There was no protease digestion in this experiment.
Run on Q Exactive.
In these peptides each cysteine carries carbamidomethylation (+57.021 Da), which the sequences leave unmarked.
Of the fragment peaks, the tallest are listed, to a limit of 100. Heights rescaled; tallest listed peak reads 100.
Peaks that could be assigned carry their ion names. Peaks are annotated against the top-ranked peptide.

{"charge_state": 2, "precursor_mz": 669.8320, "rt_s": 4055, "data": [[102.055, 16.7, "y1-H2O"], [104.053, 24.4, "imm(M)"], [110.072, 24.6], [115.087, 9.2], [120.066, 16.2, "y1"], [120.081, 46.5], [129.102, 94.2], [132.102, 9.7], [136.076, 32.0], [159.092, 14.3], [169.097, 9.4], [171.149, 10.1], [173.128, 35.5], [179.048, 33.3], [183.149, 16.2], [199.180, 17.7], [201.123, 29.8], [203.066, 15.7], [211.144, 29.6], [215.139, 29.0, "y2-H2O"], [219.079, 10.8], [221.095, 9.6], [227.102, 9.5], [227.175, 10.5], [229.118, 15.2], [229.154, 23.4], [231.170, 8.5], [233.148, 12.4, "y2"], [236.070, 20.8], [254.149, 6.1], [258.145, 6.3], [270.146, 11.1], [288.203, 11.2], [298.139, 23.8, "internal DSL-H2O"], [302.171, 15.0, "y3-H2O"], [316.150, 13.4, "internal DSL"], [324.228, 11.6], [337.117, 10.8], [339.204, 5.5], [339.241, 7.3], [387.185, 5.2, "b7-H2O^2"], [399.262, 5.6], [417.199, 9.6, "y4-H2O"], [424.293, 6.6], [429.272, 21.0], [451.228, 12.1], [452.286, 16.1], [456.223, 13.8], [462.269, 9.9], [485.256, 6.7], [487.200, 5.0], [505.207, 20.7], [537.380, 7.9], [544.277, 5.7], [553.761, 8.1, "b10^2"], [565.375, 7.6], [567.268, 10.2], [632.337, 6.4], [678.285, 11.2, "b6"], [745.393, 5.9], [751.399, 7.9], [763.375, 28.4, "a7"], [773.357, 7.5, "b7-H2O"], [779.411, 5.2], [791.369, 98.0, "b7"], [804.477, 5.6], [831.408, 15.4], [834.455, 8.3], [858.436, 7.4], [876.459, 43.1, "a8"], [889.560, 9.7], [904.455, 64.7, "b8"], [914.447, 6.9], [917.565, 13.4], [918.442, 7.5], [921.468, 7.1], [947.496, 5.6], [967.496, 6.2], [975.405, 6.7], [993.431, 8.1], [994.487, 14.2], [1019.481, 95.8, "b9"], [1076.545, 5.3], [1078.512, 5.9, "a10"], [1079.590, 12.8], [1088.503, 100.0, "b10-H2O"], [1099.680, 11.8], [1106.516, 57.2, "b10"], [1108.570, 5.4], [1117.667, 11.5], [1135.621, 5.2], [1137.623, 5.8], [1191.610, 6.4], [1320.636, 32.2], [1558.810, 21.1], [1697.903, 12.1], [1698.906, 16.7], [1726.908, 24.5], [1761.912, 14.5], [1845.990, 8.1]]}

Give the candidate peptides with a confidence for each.
TSMRDSLIDSLT (near certain, 99%)

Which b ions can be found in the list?
b6, b7, b8, b9 and b10.

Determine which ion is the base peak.
Identity of m/z 1088.503: b10-H2O - the first 10 residues (TSMRDSLIDS), charge 1+ after loss of water.

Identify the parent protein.
Eukaryotic translation initiation factor 6 (Eif6, O55135), residues 234 to 245.

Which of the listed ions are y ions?
y1 and y2.